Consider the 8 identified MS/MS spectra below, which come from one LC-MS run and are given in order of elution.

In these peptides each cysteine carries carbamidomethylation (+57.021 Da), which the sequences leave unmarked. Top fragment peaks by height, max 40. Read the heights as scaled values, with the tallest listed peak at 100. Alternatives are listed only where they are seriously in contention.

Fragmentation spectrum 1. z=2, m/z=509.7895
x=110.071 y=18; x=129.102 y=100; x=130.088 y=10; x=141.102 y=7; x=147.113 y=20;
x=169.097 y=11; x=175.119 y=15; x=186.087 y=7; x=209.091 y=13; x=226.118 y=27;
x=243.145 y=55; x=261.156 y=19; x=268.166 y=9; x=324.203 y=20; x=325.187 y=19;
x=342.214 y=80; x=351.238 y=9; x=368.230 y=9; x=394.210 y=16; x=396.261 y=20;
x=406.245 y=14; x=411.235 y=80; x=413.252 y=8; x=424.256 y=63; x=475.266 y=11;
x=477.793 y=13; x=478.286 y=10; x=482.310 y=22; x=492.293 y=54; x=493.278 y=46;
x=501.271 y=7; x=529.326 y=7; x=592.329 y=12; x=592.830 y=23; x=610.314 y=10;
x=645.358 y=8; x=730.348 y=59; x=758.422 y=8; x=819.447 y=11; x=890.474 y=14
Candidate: KALNM(ox)AINK (prob. 90%)
Mods: oxidation on M5
Formula: C43H79N13O13S
Precursor mass error: +0.3 ppm
Share of listed intensity explained: 27%
Marked peaks:
x=110.071 y=18 "?"; x=129.102 y=100 "y(1)-H2O"; x=130.088 y=10 "y(1)-NH3"; x=141.102 y=7 "?"; x=147.113 y=20 "y(1)";
x=169.097 y=11 "?"; x=175.119 y=15 "?"; x=186.087 y=7 "?"; x=209.091 y=13 "?"; x=226.118 y=27 "?";
x=243.145 y=55 "y(2)-H2O"; x=261.156 y=19 "y(2)"; x=268.166 y=9 "?"; x=324.203 y=20 "?"; x=325.187 y=19 "?";
x=342.214 y=80 "?"; x=351.238 y=9 "?"; x=368.230 y=9 "?"; x=394.210 y=16 "?"; x=396.261 y=20 "?";
x=406.245 y=14 "?"; x=411.235 y=80 "?"; x=413.252 y=8 "?"; x=424.256 y=63 "?"; x=475.266 y=11 "?";
x=477.793 y=13 "precursor-CH4SO^2"; x=478.286 y=10 "?"; x=482.310 y=22 "?"; x=492.293 y=54 "?"; x=493.278 y=46 "?";
x=501.271 y=7 "precursor-NH3^2"; x=529.326 y=7 "?"; x=592.329 y=12 "?"; x=592.830 y=23 "?"; x=610.314 y=10 "?";
x=645.358 y=8 "?"; x=730.348 y=59 "?"; x=758.422 y=8 "b(7)"; x=819.447 y=11 "y(7)"; x=890.474 y=14 "y(8)"

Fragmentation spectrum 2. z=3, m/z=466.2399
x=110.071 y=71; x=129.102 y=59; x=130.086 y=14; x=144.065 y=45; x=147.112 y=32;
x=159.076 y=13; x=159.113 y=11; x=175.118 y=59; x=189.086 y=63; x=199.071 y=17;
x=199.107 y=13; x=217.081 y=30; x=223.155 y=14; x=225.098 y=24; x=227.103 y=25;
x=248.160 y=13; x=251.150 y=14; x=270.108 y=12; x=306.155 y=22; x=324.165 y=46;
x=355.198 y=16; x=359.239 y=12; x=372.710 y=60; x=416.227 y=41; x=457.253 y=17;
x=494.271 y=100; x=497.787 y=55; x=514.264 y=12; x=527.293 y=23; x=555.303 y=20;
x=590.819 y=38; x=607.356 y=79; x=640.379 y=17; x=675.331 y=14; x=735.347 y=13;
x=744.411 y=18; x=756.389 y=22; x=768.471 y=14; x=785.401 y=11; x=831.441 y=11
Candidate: DTADPEKIAAHTK (prob. 99%)
Mods: none
Formula: C59H97N17O22
Precursor mass error: -1.1 ppm
Share of listed intensity explained: 41%
Marked peaks:
x=110.071 y=71 "imm. H"; x=129.102 y=59 "y(1)-H2O"; x=130.086 y=14 "y(1)-NH3"; x=144.065 y=45 "?"; x=147.112 y=32 "y(1)";
x=159.076 y=13 "?"; x=159.113 y=11 "?"; x=175.118 y=59 "?"; x=189.086 y=63 "a(2)"; x=199.071 y=17 "b(2)-H2O";
x=199.107 y=13 "?"; x=217.081 y=30 "b(2)"; x=223.155 y=14 "?"; x=225.098 y=24 "?"; x=227.103 y=25 "?";
x=248.160 y=13 "y(2)"; x=251.150 y=14 "?"; x=270.108 y=12 "b(3)-H2O"; x=306.155 y=22 "?"; x=324.165 y=46 "?";
x=355.198 y=16 "int. PEK"; x=359.239 y=12 "?"; x=372.710 y=60 "?"; x=416.227 y=41 "?"; x=457.253 y=17 "?";
x=494.271 y=100 "?"; x=497.787 y=55 "y(9)^2"; x=514.264 y=12 "?"; x=527.293 y=23 "y(5)"; x=555.303 y=20 "y(10)^2";
x=590.819 y=38 "y(11)^2"; x=607.356 y=79 "?"; x=640.379 y=17 "y(6)"; x=675.331 y=14 "?"; x=735.347 y=13 "?";
x=744.411 y=18 "?"; x=756.389 y=22 "?"; x=768.471 y=14 "y(7)"; x=785.401 y=11 "?"; x=831.441 y=11 "?"
Likely also present: VSHIGVYR, 2+, precursor 465.76. Ions: y(1) 175.118, b(3) 324.165, b(5) 494.271, y(5) 607.356, y(6) 744.411, y(7) 831.441

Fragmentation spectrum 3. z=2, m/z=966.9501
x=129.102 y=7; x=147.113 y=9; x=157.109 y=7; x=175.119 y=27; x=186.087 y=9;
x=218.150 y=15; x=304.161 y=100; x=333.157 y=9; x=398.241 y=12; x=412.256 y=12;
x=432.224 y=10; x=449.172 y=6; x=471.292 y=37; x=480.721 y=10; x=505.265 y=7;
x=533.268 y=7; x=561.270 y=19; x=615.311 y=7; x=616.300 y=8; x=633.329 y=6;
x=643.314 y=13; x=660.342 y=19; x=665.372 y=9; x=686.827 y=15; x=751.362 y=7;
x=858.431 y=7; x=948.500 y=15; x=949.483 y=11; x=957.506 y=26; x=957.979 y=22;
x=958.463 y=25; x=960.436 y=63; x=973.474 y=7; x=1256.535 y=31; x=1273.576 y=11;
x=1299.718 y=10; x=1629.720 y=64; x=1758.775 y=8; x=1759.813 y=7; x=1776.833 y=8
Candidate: ANFVEVPTDCPQRDER (prob. 99%)
Mods: only the fixed ones
Formula: C80H125N25O29S
Precursor mass error: +3.1 ppm
Share of listed intensity explained: 60%
Marked peaks:
x=129.102 y=7 "?"; x=147.113 y=9 "?"; x=157.109 y=7 "y(1)-H2O"; x=175.119 y=27 "y(1)"; x=186.087 y=9 "b(2)";
x=218.150 y=15 "?"; x=304.161 y=100 "y(2)"; x=333.157 y=9 "b(3)"; x=398.241 y=12 "?"; x=412.256 y=12 "?";
x=432.224 y=10 "b(4)"; x=449.172 y=6 "?"; x=471.292 y=37 "?"; x=480.721 y=10 "?"; x=505.265 y=7 "?";
x=533.268 y=7 "?"; x=561.270 y=19 "b(5)"; x=615.311 y=7 "?"; x=616.300 y=8 "?"; x=633.329 y=6 "?";
x=643.314 y=13 "b(6)-NH3"; x=660.342 y=19 "b(6)"; x=665.372 y=9 "?"; x=686.827 y=15 "y(11)^2"; x=751.362 y=7 "?";
x=858.431 y=7 "b(8)"; x=948.500 y=15 "?"; x=949.483 y=11 "?"; x=957.506 y=26 "?"; x=957.979 y=22 "?";
x=958.463 y=25 "?"; x=960.436 y=63 "y(7)"; x=973.474 y=7 "b(9)"; x=1256.535 y=31 "y(10)-NH3"; x=1273.576 y=11 "y(10)";
x=1299.718 y=10 "?"; x=1629.720 y=64 "b(14)"; x=1758.775 y=8 "b(15)"; x=1759.813 y=7 "?"; x=1776.833 y=8 "?"

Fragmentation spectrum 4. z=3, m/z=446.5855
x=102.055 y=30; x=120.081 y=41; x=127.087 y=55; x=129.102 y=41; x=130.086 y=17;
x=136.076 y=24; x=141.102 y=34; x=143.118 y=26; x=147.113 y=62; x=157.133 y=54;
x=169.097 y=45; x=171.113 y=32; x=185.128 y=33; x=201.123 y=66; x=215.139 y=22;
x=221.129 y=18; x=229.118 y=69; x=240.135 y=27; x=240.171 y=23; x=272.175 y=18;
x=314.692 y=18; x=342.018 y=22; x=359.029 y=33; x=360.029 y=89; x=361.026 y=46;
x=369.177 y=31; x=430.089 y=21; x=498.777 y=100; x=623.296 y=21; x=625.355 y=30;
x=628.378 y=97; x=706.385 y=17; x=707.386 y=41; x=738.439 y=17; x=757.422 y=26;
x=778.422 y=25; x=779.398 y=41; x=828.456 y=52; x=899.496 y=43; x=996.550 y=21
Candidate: IDLPAAEPDRIK (prob. 99%)
Mods: none
Formula: C59H100N16O19
Precursor mass error: -0.3 ppm
Share of listed intensity explained: 46%
Marked peaks:
x=102.055 y=30 "imm. E"; x=120.081 y=41 "?"; x=127.087 y=55 "?"; x=129.102 y=41 "y(1)-H2O"; x=130.086 y=17 "y(1)-NH3";
x=136.076 y=24 "?"; x=141.102 y=34 "?"; x=143.118 y=26 "?"; x=147.113 y=62 "y(1)"; x=157.133 y=54 "?";
x=169.097 y=45 "?"; x=171.113 y=32 "?"; x=185.128 y=33 "?"; x=201.123 y=66 "a(2)"; x=215.139 y=22 "?";
x=221.129 y=18 "?"; x=229.118 y=69 "b(2)"; x=240.135 y=27 "int. PAA"; x=240.171 y=23 "?"; x=272.175 y=18 "?";
x=314.692 y=18 "y(5)^2"; x=342.018 y=22 "?"; x=359.029 y=33 "?"; x=360.029 y=89 "?"; x=361.026 y=46 "?";
x=369.177 y=31 "int. PAAE"; x=430.089 y=21 "?"; x=498.777 y=100 "y(9)^2"; x=623.296 y=21 "?"; x=625.355 y=30 "?";
x=628.378 y=97 "y(5)"; x=706.385 y=17 "?"; x=707.386 y=41 "?"; x=738.439 y=17 "?"; x=757.422 y=26 "y(6)";
x=778.422 y=25 "?"; x=779.398 y=41 "?"; x=828.456 y=52 "y(7)"; x=899.496 y=43 "y(8)"; x=996.550 y=21 "y(9)"

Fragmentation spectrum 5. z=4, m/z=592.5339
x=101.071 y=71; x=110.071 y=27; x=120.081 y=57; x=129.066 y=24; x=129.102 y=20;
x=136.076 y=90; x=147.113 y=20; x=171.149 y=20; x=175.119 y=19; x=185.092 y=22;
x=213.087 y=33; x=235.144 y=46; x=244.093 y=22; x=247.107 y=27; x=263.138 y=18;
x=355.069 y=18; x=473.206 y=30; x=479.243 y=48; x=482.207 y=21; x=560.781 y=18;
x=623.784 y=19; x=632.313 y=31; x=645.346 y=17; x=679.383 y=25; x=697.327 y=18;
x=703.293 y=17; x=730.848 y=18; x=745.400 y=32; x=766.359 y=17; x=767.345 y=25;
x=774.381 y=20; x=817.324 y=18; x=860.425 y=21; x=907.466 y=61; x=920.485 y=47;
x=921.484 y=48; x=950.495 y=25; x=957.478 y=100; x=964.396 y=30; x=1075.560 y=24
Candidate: QYYQHNFLTSQPDLNFHSK (prob. 90%)
Mods: none
Formula: C108H151N29O32
Precursor mass error: -0.6 ppm
Share of listed intensity explained: 51%
Marked peaks:
x=101.071 y=71 "a(1)"; x=110.071 y=27 "imm. H"; x=120.081 y=57 "imm. F"; x=129.066 y=24 "?"; x=129.102 y=20 "y(1)-H2O";
x=136.076 y=90 "imm. Y"; x=147.113 y=20 "y(1)"; x=171.149 y=20 "?"; x=175.119 y=19 "?"; x=185.092 y=22 "int. PD-CO";
x=213.087 y=33 "int. PD"; x=235.144 y=46 "?"; x=244.093 y=22 "?"; x=247.107 y=27 "?"; x=263.138 y=18 "?";
x=355.069 y=18 "?"; x=473.206 y=30 "?"; x=479.243 y=48 "y(8)^2"; x=482.207 y=21 "b(7)-H2O^2"; x=560.781 y=18 "?";
x=623.784 y=19 "?"; x=632.313 y=31 "y(5)"; x=645.346 y=17 "?"; x=679.383 y=25 "?"; x=697.327 y=18 "?";
x=703.293 y=17 "?"; x=730.848 y=18 "?"; x=745.400 y=32 "y(6)"; x=766.359 y=17 "?"; x=767.345 y=25 "?";
x=774.381 y=20 "?"; x=817.324 y=18 "b(6)-NH3"; x=860.425 y=21 "y(7)"; x=907.466 y=61 "?"; x=920.485 y=47 "?";
x=921.484 y=48 "?"; x=950.495 y=25 "?"; x=957.478 y=100 "y(8)"; x=964.396 y=30 "b(7)-NH3"; x=1075.560 y=24 "?"
Likely also present: ETPDLM(ox)PAPIYYSHK, 3+, precursor 593.28. Ions: y(5) 697.327, b(6) 703.293, y(7) 907.466, y(9) 1075.560

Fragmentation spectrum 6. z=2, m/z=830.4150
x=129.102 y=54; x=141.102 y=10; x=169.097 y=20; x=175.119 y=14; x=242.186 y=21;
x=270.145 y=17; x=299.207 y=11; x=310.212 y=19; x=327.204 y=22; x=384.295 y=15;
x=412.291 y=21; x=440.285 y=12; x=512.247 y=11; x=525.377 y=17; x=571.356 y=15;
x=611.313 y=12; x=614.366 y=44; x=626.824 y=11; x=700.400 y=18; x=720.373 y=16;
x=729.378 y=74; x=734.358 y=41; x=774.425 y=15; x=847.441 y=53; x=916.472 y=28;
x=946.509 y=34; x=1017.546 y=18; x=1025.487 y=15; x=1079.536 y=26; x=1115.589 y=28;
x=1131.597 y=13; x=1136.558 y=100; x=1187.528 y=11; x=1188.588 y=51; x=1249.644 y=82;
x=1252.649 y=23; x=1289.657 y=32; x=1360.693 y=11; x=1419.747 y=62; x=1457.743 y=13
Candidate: MAPATGNAVLGNWTTR (prob. 99%)
Mods: none
Formula: C71H114N22O22S
Precursor mass error: -2.7 ppm
Share of listed intensity explained: 33%
Marked peaks:
x=129.102 y=54 "?"; x=141.102 y=10 "?"; x=169.097 y=20 "?"; x=175.119 y=14 "y(1)"; x=242.186 y=21 "?";
x=270.145 y=17 "int. PAT"; x=299.207 y=11 "?"; x=310.212 y=19 "?"; x=327.204 y=22 "?"; x=384.295 y=15 "?";
x=412.291 y=21 "?"; x=440.285 y=12 "?"; x=512.247 y=11 "int. PATGNA"; x=525.377 y=17 "?"; x=571.356 y=15 "?";
x=611.313 y=12 "?"; x=614.366 y=44 "?"; x=626.824 y=11 "?"; x=700.400 y=18 "?"; x=720.373 y=16 "y(14)-H2O^2";
x=729.378 y=74 "y(14)^2"; x=734.358 y=41 "y(6)"; x=774.425 y=15 "?"; x=847.441 y=53 "y(7)"; x=916.472 y=28 "?";
x=946.509 y=34 "y(8)"; x=1017.546 y=18 "y(9)"; x=1025.487 y=15 "?"; x=1079.536 y=26 "b(12)-H2O"; x=1115.589 y=28 "?";
x=1131.597 y=13 "y(10)"; x=1136.558 y=100 "?"; x=1187.528 y=11 "?"; x=1188.588 y=51 "?"; x=1249.644 y=82 "?";
x=1252.649 y=23 "?"; x=1289.657 y=32 "y(12)"; x=1360.693 y=11 "y(13)"; x=1419.747 y=62 "?"; x=1457.743 y=13 "y(14)"

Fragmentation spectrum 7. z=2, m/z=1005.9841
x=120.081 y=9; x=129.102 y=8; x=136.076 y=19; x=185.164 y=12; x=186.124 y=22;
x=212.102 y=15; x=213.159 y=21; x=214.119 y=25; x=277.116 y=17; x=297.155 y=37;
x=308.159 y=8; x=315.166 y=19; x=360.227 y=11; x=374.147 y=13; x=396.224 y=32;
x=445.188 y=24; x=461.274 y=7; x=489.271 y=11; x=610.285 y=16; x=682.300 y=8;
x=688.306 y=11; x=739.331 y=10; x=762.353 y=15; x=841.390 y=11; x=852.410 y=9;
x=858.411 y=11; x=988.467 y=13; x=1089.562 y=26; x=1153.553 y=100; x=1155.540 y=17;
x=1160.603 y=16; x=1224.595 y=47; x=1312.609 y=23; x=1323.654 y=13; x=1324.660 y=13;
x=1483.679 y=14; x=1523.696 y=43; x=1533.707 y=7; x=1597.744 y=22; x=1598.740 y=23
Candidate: NVTVNCVAPGFIESAM(ox)TGK (prob. 99%)
Mods: oxidation on M16
Formula: C85H139N23O29S2
Precursor mass error: -0.7 ppm
Share of listed intensity explained: 66%
Marked peaks:
x=120.081 y=9 "imm. F"; x=129.102 y=8 "y(1)-H2O"; x=136.076 y=19 "?"; x=185.164 y=12 "?"; x=186.124 y=22 "a(2)";
x=212.102 y=15 "?"; x=213.159 y=21 "?"; x=214.119 y=25 "b(2)"; x=277.116 y=17 "?"; x=297.155 y=37 "b(3)-H2O";
x=308.159 y=8 "?"; x=315.166 y=19 "b(3)"; x=360.227 y=11 "?"; x=374.147 y=13 "int. VNC"; x=396.224 y=32 "b(4)-H2O";
x=445.188 y=24 "int. NCVA"; x=461.274 y=7 "?"; x=489.271 y=11 "?"; x=610.285 y=16 "y(6)"; x=682.300 y=8 "?";
x=688.306 y=11 "b(6)"; x=739.331 y=10 "y(7)"; x=762.353 y=15 "?"; x=841.390 y=11 "b(8)-NH3"; x=852.410 y=9 "y(8)";
x=858.411 y=11 "b(8)"; x=988.467 y=13 "?"; x=1089.562 y=26 "y(11)-CH4SO"; x=1153.553 y=100 "y(11)"; x=1155.540 y=17 "?";
x=1160.603 y=16 "?"; x=1224.595 y=47 "y(12)"; x=1312.609 y=23 "?"; x=1323.654 y=13 "y(13)"; x=1324.660 y=13 "y(13) isotope";
x=1483.679 y=14 "y(14)"; x=1523.696 y=43 "?"; x=1533.707 y=7 "?"; x=1597.744 y=22 "y(15)"; x=1598.740 y=23 "y(15) isotope"

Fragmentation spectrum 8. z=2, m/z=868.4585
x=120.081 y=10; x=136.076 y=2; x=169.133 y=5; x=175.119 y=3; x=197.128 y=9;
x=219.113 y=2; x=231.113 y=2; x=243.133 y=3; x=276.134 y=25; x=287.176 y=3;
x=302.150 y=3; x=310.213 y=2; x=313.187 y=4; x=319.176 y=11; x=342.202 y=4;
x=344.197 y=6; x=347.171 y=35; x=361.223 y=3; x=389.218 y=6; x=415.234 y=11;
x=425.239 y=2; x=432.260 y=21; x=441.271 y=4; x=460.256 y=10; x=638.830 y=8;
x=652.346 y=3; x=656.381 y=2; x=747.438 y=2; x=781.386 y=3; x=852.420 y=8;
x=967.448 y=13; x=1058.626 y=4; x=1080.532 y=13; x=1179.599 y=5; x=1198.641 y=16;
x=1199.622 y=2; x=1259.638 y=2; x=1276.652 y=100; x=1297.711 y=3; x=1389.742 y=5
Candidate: AGFALPVIDAENYTVR (prob. 99%)
Mods: none
Formula: C79H122N20O24
Precursor mass error: +4.8 ppm
Share of listed intensity explained: 81%
Protein match: Methyltransferase type 11 domain-containing protein (RL4291, Q1MBA4)
Position in protein: 184-199
Marked peaks:
x=120.081 y=10 "imm. F"; x=136.076 y=2 "imm. Y"; x=169.133 y=5 "int. PV-CO"; x=175.119 y=3 "y(1)"; x=197.128 y=9 "int. PV";
x=219.113 y=2 "int. FA"; x=231.113 y=2 "?"; x=243.133 y=3 "?"; x=276.134 y=25 "b(3)"; x=287.176 y=3 "?";
x=302.150 y=3 "?"; x=310.213 y=2 "int. LPV"; x=313.187 y=4 "?"; x=319.176 y=11 "a(4)"; x=342.202 y=4 "?";
x=344.197 y=6 "?"; x=347.171 y=35 "b(4)"; x=361.223 y=3 "?"; x=389.218 y=6 "int. GFAL"; x=415.234 y=11 "?";
x=425.239 y=2 "int. PVID"; x=432.260 y=21 "a(5)"; x=441.271 y=4 "?"; x=460.256 y=10 "b(5)"; x=638.830 y=8 "y(11)^2";
x=652.346 y=3 "y(5)"; x=656.381 y=2 "b(7)"; x=747.438 y=2 "?"; x=781.386 y=3 "y(6)"; x=852.420 y=8 "y(7)";
x=967.448 y=13 "y(8)"; x=1058.626 y=4 "?"; x=1080.532 y=13 "y(9)"; x=1179.599 y=5 "y(10)"; x=1198.641 y=16 "?";
x=1199.622 y=2 "?"; x=1259.638 y=2 "y(11)-NH3"; x=1276.652 y=100 "y(11)"; x=1297.711 y=3 "?"; x=1389.742 y=5 "y(12)"

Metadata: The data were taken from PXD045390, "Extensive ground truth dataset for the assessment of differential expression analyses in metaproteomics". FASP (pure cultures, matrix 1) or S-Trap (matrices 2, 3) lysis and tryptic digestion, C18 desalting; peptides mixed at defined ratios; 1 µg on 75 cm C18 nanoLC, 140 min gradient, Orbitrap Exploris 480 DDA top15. Digest: trypsin. Instrument: Orbitrap Exploris 480 (fragmentation by HCD).